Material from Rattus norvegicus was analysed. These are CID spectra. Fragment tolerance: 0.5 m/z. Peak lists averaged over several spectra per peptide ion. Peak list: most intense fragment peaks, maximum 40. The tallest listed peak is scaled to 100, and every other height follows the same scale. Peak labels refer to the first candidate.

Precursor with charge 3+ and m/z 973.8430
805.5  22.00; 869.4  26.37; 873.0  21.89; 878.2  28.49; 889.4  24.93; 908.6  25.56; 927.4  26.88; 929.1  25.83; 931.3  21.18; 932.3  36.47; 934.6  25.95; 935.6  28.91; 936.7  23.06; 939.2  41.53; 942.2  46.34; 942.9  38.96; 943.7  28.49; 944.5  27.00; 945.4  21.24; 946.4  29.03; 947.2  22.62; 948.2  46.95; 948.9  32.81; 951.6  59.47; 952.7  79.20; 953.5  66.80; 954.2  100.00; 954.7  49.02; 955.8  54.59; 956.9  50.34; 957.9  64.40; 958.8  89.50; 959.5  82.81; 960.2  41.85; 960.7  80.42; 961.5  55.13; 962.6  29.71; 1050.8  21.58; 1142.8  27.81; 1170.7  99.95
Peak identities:
- 932.3: y18(2+)
- 1170.7: b11
- 955.8: b19(2+)
Suggested sequence: SPHRPILQAGLPANASTVVGGDVEFVC[+57.0215]K
Conf.: high
Also possible: none
Modified residues: carbamidomethylation on C27; Formula: C128H207N37O39S; Calculated monoisotopic mass: 2918.5073 Da; Intensity explained: 11%; Bond coverage: 3 of 27; Order taken from the database: S1-G10, P12-V19, G20-K28